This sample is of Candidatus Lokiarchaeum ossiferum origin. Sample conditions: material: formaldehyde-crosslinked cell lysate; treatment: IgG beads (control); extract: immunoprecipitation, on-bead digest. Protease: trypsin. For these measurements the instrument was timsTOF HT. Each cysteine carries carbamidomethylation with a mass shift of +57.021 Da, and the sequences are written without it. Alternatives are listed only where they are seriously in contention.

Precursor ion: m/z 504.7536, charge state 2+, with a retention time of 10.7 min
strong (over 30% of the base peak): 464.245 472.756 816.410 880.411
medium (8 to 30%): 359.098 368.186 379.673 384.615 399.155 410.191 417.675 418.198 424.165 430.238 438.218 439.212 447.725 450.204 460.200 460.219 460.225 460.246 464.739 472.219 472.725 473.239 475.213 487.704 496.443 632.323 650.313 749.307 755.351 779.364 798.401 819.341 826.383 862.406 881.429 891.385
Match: KTENEM[Oxidation]LK, probability 99%
Elemental formula: C41H73N11O16S
Error: -3.1 ppm
Explained intensity: 41%
Bond coverage: 6 of 7
From protein: Vitamin B12 import ATP-binding protein BtuD (NEF87_000726, A0ABY6HLQ3)
Taxon: Candidatus Lokiarchaeum
Neutral mass: 1007.493 Da
Identified fragments: 472.756 is precursor-CH4SO^2+; 473.239 is b4; 650.313 is y5; 749.307 is b6; 779.364 is y6; 798.401 is b7-CH4SO; 816.410 is y7-CH4SO; 862.406 is b7; 880.411 is y7